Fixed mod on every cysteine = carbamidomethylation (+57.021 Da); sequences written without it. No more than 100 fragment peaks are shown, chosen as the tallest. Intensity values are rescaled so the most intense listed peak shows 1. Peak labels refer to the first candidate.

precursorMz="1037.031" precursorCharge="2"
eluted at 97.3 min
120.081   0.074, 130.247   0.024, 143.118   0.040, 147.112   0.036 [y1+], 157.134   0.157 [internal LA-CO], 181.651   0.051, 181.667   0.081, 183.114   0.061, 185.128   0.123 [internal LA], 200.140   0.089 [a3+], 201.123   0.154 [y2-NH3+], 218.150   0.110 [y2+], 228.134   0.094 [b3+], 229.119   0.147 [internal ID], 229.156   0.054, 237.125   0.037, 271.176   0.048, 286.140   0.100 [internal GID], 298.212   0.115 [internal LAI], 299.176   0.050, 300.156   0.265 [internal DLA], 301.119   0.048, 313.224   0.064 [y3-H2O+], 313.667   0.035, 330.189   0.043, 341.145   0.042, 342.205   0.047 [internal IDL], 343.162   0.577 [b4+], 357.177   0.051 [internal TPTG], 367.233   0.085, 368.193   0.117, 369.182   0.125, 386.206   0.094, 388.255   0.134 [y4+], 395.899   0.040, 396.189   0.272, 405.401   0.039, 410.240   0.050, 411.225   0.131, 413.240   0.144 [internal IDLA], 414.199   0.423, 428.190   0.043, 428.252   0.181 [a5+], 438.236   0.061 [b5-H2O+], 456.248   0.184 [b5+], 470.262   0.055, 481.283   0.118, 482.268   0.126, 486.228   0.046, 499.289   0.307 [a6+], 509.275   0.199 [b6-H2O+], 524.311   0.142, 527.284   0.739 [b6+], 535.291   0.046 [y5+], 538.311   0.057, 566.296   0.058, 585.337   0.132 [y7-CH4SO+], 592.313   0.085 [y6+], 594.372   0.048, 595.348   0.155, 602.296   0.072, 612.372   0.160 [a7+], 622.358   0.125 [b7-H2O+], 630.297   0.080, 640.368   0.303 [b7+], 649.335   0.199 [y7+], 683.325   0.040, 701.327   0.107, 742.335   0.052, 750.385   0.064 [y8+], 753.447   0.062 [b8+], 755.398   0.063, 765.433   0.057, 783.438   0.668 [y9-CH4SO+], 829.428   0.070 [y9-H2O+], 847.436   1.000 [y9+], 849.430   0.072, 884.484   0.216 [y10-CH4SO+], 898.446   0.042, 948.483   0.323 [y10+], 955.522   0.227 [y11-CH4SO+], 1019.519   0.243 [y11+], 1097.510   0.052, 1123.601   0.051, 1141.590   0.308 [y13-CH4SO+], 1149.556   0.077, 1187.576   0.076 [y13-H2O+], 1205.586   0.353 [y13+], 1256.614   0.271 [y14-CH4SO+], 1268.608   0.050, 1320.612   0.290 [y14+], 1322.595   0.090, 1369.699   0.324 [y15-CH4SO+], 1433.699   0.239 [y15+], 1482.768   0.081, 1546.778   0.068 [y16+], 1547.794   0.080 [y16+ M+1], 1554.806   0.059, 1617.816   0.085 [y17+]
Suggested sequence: GGIDLAILDGEATPTGGM[Oxidation]GIAK
Reliability: 99%
Modifications: oxidation on M18
Elemental formula: C88H149N23O32S
Monoisotopic mass: 2072.0460 Da
Bonds covered: 17 of 21
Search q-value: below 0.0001
Source protein: Uncharacterized response regulatory protein Rv3143 (Rv3143, P9WGL7)
Measured neutral mass: 2072.047 Da

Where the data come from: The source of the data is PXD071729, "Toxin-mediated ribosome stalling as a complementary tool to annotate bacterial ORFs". Sample organism: Mycobacterium tuberculosis H37Rv. Digestion: trypsin. The instrument was Orbitrap Eclipse.